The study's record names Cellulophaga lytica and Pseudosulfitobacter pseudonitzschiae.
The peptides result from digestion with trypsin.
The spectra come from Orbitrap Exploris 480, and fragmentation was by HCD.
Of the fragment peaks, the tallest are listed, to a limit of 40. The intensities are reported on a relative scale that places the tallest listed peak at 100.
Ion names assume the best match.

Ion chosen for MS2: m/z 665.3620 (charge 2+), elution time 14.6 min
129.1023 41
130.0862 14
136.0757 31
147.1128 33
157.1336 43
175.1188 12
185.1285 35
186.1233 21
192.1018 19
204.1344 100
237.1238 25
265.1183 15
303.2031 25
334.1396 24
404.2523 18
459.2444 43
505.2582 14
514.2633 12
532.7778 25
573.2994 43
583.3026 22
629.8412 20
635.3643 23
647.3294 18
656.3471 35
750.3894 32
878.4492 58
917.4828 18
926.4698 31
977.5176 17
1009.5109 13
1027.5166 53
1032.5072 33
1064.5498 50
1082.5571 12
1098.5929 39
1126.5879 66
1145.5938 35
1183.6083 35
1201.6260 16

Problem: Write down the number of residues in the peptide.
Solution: Residues: 12.

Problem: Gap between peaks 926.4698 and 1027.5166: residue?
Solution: For a gap of 101.0468, the match is threonine (T), with residue mass 101.0477.

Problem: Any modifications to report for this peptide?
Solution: No, none to report.

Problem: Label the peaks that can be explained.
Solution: 147.1128: y1 +K, 204.1344: y2 +G, 303.2031: y3 +V, 404.2523: y4 +T, 917.4828: y8, 459.2444: y8^2, 1032.5072: y9 +D, 1145.5938: y10 +L, 573.2994: y10^2, 629.8412: y11^2 +L, 185.1285: b2 +AL, 926.4698: b8, 1027.5166: b9 +T, 514.2633: b9^2, 1126.5879: b10 +V, 1183.6083: b11 +G, 129.1023: y1-H2O, 130.0862: y1-NH3, 186.1233: y2-H2O, 1009.5109: b9-H2O, 505.2582: b9-H2O^2, 583.3026: b11-H2O^2, 157.1336: a2, 1098.5929: a10

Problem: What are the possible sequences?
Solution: ALLDNRNETVGK
Match probability: 99%
Not ruled out: -
Further peaks fit a co-eluting peptide: YTSVQDFQGKR (2+), giving 175.1188: y1, 265.1183: b2, 635.3643: y5, 750.3894: y6, 878.4492: y7, 977.5176: y8, 1064.5498: y9